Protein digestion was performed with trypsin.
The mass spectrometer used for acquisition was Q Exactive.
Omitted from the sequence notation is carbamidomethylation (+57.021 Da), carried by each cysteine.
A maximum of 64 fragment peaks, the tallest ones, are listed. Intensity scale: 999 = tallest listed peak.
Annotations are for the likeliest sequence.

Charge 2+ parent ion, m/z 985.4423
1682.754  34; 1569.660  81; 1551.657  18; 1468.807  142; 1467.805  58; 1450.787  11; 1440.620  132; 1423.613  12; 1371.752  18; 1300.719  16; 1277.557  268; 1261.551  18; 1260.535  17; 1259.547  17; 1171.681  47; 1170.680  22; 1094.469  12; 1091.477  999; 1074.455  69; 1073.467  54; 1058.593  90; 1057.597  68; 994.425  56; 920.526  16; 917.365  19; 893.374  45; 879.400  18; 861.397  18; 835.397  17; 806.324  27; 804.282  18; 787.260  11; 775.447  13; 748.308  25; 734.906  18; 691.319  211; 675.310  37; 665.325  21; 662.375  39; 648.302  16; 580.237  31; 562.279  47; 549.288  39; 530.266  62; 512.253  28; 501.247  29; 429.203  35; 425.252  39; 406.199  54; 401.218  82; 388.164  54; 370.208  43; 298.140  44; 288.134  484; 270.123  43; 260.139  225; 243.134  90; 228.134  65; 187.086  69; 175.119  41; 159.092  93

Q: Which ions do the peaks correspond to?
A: 175.119 is y1 +R, 562.279 is y4 +CNI, 691.319 is y5 +E, 893.374 is y7 +SD, 994.425 is y8 +T, 1091.477 is y9 +P, 1277.557 is y10 +W, 1440.620 is y11 +Y, 1569.660 is y12 +E, 1682.754 is y13 +I, 288.134 is b2 +TW, 401.218 is b3 +I, 530.266 is b4 +E, 879.400 is b6 +YW, 1073.467 is y9-H2O, 1074.455 is y9-NH3, 1259.547 is y10-H2O, 1260.535 is y10-NH3, 1551.657 is y12-H2O, 270.123 is b2-H2O, 512.253 is b4-H2O, 675.310 is b5-H2O, 861.397 is b6-H2O, 1261.551 is b10-H2O, 260.139 is a2, 228.134 is int(NI), 243.134 is int(IE), 388.164 is int(CNI), 406.199 is int(IEY), 159.092 is imm. W

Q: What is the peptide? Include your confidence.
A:
#1 TWIEYWPTSDECNIR	0.99

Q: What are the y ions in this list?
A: y1, y4, y5, y7, y8, y9, y10, y11, y12 and y13.

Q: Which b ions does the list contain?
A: b2, b3, b4 and b6.

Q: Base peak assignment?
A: Assignment for m/z 1091.477: y9, i.e. the last 9 residues (PTSDECNIR), charge 1+.